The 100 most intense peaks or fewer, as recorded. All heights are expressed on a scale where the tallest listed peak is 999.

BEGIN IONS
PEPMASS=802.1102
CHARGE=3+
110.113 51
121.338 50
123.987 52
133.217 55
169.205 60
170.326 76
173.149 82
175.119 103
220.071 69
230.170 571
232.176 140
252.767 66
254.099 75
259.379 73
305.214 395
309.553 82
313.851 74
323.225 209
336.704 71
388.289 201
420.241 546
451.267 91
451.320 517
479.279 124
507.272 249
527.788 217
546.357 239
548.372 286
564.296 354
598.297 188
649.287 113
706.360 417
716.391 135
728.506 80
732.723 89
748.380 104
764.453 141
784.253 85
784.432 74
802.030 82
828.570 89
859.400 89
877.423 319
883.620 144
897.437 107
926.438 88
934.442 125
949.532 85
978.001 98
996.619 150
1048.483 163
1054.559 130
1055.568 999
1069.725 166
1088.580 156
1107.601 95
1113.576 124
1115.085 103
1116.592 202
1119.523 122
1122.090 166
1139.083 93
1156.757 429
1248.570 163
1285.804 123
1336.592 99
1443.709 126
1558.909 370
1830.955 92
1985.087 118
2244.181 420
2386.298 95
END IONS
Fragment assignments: cleaved tag at 305.214 | b1 at 420.241 | y1 at 451.320 | a2 at 479.279 | b2 at 507.272 | b3 at 564.296 | b5 at 748.380 | y9 2+ at 764.453 | b6 at 877.423 | y2 at 883.620 | b7 at 934.442 | y13 2+ at 949.532 | b8 at 1048.483 | y4 at 1069.725 | b9 at 1119.523 | y5 at 1156.757 | b10 at 1248.570 | y6 at 1285.804 | y14 at 1985.087
Candidate: (+304.21)-DSGPSEGNAESSVK(+304.21)K(+304.21), 99%
Modified residues: a TMTpro tag on the N-terminus, a TMTpro tag on K14 and a TMTpro tag on K15
Calculated monoisotopic mass: 2403.3063 Da
Share of listed intensity explained: 35%
Backbone bonds with an ion: 12 of 14
Organism: Mus musculus
Precursor neutral mass: 2403.309 Da

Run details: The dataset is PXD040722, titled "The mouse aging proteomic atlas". Material from Mus musculus was analysed. Experimental condition: strain: C57BL/6J; genotype: wild type; mixed in run: ages 6, 15, 24 and 30 months. The proteins underwent trypsin digestion. Acquisition instrument: Orbitrap Fusion Lumos.